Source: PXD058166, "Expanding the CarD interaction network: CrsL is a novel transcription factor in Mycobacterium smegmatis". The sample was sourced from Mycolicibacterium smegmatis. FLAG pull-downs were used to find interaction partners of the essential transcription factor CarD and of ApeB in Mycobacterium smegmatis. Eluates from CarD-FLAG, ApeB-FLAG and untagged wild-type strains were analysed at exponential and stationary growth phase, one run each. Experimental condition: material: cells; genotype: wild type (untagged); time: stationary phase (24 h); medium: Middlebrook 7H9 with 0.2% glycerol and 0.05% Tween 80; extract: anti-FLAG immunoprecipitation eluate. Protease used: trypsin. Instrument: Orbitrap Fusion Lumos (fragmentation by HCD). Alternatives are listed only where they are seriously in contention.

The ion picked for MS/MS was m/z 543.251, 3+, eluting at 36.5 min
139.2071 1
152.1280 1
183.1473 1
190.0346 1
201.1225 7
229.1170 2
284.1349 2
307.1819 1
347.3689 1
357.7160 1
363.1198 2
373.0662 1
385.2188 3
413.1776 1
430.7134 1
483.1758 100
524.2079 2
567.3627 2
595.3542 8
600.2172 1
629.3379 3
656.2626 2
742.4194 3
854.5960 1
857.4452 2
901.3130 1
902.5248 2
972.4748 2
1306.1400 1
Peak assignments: 284.1349 (y(3)), 413.1776 (y(4)), 656.2626 (y(6)), 229.1170 (b(2)), 385.2188 (b(3)), 595.3542 (b(5)), 742.4194 (b(6)), 857.4452 (b(7)), 972.4748 (b(8)), 524.2079 (y(5)-18), 201.1225 (a(2)), 567.3627 (a(5))
Best match: DIRPLFDDNEEGHA, probability 0.99
Mods: none; Monoisotopic mass: 1626.7274 Da; Share of listed intensity explained: 24%; Cleavages seen: 8 of 13; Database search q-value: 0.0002; From protein: Acetolactate synthase (ilvB, I7FZV4); Organism: Mycolicibacterium smegmatis